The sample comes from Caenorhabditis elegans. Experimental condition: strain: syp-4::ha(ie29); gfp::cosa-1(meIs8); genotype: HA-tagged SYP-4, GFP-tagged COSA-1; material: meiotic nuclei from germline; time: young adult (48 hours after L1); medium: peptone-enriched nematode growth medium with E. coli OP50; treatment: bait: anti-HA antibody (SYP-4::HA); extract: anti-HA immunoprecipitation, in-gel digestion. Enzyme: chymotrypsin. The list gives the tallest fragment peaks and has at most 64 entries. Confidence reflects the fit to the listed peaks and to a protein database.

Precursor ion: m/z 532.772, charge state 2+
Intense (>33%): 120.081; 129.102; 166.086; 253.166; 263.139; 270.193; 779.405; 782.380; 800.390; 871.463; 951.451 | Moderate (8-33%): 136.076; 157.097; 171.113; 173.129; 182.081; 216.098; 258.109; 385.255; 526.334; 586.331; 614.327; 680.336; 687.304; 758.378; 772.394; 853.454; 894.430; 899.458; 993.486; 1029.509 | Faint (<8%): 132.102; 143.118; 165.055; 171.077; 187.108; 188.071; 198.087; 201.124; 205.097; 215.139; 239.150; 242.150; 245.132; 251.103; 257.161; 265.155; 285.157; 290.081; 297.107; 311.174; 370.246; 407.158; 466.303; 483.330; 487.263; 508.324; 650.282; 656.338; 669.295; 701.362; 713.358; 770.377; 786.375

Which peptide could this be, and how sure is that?
LGDVRDGSVF
Certainty: very strong

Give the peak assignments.
120.08 (Imm-F), 143.12 (a2), 166.09 (y1), 171.11 (b2), 265.16 (y2), 656.34 (b6), 680.34 (y6), 713.36 (b7), 772.39 (a8), 779.41 (y7), 782.38 (b8-H2O), 800.39 (b8), 871.46 (a9), 894.43 (y8), 899.46 (b9), 951.45 (y9)

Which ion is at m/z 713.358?
The peak at m/z 713.358 is b7: the first 7 residues (LGDVRDG), charge 1+.

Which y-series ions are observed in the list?
y1, y2, y6, y7, y8 and y9.